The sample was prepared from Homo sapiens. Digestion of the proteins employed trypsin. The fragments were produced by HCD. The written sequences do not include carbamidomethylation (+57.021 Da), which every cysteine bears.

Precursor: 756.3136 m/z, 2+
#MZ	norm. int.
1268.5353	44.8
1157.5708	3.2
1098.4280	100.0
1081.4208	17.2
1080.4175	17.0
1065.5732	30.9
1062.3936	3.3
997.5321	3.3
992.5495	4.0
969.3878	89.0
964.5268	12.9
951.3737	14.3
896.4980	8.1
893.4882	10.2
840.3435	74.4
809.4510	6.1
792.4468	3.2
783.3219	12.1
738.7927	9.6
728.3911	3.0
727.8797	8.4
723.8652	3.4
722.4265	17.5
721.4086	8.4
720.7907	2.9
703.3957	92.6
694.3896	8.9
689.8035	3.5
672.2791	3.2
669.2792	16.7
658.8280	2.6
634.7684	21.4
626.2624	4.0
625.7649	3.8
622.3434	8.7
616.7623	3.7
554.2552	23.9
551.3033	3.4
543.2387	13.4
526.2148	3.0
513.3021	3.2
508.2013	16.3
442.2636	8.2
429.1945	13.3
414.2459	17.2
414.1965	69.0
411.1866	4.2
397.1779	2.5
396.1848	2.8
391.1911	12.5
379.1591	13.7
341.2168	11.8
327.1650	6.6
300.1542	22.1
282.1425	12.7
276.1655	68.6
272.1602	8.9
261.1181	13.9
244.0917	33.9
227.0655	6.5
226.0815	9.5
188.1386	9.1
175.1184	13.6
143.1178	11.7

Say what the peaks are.
imm. K(ac) at 143.1178 | y1 at 175.1184 | b2-H2O at 226.0815 | b2-NH3 at 227.0655 | b2 at 244.0917 | internal-K[Acetyl]E-CO at 272.1602 | y2 at 276.1655 | internal-K[Acetyl]E-H2O at 282.1425 | internal-K[Acetyl]E at 300.1542 | y3 at 391.1911 | b3-H2O at 396.1848 | internal-K[Acetyl]EE-H2O at 411.1866 | b3 at 414.1965 | internal-K[Acetyl]EE at 429.1945 | b4-NH3 at 526.2148 | b4 at 543.2387 | y4 at 554.2552 | y10-H2O²⁺ at 625.7649 | y10-NH3²⁺ at 626.2624 | y10²⁺ at 634.7684 | y5 at 669.2792 | b5 at 672.2791 | y6 at 783.3219 | y7 at 840.3435 | y8-H2O at 951.3737 | y8 at 969.3878 | y9-H2O at 1080.4175 | y9-H2O iso1 at 1081.4208 | y9 at 1098.4280 | y10 at 1268.5353

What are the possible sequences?
DQK[Acetyl]EEGNDYDTR 99%

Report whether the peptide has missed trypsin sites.
The peptide contains none.